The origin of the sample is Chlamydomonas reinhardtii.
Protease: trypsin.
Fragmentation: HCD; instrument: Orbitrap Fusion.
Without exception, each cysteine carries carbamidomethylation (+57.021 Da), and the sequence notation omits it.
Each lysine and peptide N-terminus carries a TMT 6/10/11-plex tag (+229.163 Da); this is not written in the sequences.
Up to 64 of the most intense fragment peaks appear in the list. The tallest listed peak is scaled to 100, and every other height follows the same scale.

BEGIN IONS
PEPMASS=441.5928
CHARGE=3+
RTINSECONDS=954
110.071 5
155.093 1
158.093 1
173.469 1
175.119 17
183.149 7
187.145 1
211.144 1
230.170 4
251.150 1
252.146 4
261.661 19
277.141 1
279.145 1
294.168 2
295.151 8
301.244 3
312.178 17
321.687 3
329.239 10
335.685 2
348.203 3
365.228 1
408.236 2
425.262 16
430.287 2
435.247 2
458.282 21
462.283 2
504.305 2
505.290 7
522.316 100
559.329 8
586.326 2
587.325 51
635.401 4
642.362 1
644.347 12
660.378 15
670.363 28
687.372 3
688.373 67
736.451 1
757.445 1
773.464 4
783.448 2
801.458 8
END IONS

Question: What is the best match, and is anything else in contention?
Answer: VEETLPIHR
How sure: 0.99

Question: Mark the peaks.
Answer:
110.07: imm. H
158.09: y1-NH3+
175.12: y1+
183.15: internal LP-CO
211.14: internal LP
230.17: cleaved tag
251.15: internal IH
261.66: y4++
294.17: y2-H2O+
295.15: y2-NH3+
301.24: a1+
312.18: y2+
329.24: b1+
348.20: internal PIH
408.24: y3-NH3+
425.26: y3+
430.29: a2+
458.28: b2+
504.31: y4-H2O+
505.29: y4-NH3+
522.32: y4+
559.33: a3+
587.33: b3+
635.40: y5+
660.38: a4+
670.36: b4-H2O+
688.37: b4+
736.45: y6+
773.46: a5+
783.45: b5-H2O+
801.46: b5+

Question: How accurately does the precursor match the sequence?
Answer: With a calculated m/z of 441.5925, the error comes to +0.7 ppm.

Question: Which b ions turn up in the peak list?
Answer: b1, b2, b3, b4 and b5.

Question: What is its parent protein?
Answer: ATP synthase subunit beta, chloroplastic (atpB, P06541), residues 116 to 124 (shared; other genes: 6).

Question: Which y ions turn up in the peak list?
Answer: y1, y2, y3, y4, y5 and y6.